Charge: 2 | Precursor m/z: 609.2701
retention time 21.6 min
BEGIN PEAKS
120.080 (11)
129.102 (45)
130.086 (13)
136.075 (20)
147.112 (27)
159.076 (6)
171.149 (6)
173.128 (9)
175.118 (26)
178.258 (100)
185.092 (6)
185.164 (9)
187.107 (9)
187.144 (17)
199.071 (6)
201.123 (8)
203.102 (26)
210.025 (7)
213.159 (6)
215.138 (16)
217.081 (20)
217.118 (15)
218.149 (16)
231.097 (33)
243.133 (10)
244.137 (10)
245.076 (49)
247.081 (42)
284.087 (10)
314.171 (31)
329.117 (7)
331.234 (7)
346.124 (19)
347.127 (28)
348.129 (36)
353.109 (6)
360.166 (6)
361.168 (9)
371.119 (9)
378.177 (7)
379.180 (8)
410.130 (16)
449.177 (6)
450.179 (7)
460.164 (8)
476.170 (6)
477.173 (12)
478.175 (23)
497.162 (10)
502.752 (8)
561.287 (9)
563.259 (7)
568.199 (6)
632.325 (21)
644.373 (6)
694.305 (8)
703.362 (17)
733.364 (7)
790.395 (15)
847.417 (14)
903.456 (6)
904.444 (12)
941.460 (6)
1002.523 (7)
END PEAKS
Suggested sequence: (-17.03)-QGDSGSAADDLAK
Match confidence: 99%
Molecular formula: C48H76N14O23
Precursor error: +4.0 ppm
Intensity explained: 25%
Backbone bonds with an ion: 9 of 12
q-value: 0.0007
Precursor neutral mass: 1216.526 Da
Order not fixed by the main ion series: Q1-D3
Interpreted peaks:
- 147.112: y1 +K
- 218.149: y2 +A
- 331.234: y3 +L
- 561.287: y5 +DD
- 632.325: y6 +A
- 703.362: y7 +A
- 790.395: y8 +S
- 847.417: y9 +G
- 284.087: b3 +(-17.03)-QGD
- 371.119: b4 +S
- 129.102: y1-H2O
- 130.086: y1-NH3
- 201.123: y2-NH3
- 353.109: b4-H2O
- 410.130: b5-H2O
- 497.162: b6-H2O
- 568.199: b7-H2O

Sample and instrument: Digestion enzyme: trypsin. Tandem mass spectra were obtained on Orbitrap Fusion Lumos by means of HCD fragmentation.